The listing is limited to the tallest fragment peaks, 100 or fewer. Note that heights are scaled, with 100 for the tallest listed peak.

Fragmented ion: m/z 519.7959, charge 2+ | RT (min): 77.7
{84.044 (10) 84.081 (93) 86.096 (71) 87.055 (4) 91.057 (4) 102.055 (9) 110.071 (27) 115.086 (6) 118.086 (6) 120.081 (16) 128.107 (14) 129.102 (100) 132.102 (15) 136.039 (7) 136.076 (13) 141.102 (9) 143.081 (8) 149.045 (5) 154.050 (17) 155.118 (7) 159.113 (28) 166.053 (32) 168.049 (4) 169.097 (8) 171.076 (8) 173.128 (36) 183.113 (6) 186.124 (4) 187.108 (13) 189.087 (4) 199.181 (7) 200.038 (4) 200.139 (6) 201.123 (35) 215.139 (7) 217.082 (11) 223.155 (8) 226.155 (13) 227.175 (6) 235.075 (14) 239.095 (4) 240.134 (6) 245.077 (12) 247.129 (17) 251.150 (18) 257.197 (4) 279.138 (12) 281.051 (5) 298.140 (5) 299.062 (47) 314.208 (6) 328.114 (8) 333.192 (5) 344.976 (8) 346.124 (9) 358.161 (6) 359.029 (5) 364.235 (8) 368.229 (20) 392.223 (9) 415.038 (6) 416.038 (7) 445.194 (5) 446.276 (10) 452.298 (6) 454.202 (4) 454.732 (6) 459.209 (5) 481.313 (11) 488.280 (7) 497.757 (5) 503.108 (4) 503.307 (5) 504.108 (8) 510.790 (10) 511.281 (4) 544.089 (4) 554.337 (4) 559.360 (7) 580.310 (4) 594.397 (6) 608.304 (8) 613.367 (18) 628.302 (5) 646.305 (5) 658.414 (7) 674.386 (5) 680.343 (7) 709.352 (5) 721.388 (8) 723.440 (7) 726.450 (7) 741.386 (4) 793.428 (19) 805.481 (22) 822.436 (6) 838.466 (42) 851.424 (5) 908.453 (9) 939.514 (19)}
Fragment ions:
118.086 y(1)
368.229 y(3)
481.313 y(4)
594.397 y(5)
723.440 y(6)
838.466 y(7)
939.514 y(8)
201.123 b(2)
445.194 b(4)
183.113 b(2)-H2O
298.140 b(3)-H2O
173.128 a(2)
510.790 precursor-H2O++
511.281 precursor-NH3++
328.114 TDE-H2O internal
346.124 TDE internal
358.161 DEI internal
364.235 ILH internal
459.209 TDEI internal
84.044 imm. E-H2O
86.096 imm. L/I
102.055 imm. E
110.071 imm. H
Possible sequences:
- VTDEILHLV: 0.99
PTMs: none
Chemical formula: C47H79N11O15
Theoretical neutral mass: 1037.5757 Da
Mass error: +1.5 ppm
Matched intensity: 29%
Bond coverage: 7 of 8
Precursor neutral mass: 1037.577 Da
Apparently also in the isolation window: SM[Oxidation]FGKLIDL/2 at m/z 520.28, with y(1) 132.102, b(2) 235.075, y(2) 247.129, y(6) 658.414, b(6) 680.343, b(7) 793.428, y(7) 805.481, b(8) 908.453

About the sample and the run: Species: Homo sapiens. Experimental condition: run type: fraction series; strain: SK-N-MC expressing HLA-A*02:01; material: cells; health: Ewing sarcoma; treatment: interferon gamma; dose: 100 IU/mL; time: 24 h; extract: HLA class I peptides (bb7.2 immunoprecipitation); fraction: 9. Keep in mind that nobody digested this sample with a protease before measuring it. Run on Orbitrap Fusion, fragmented with HCD.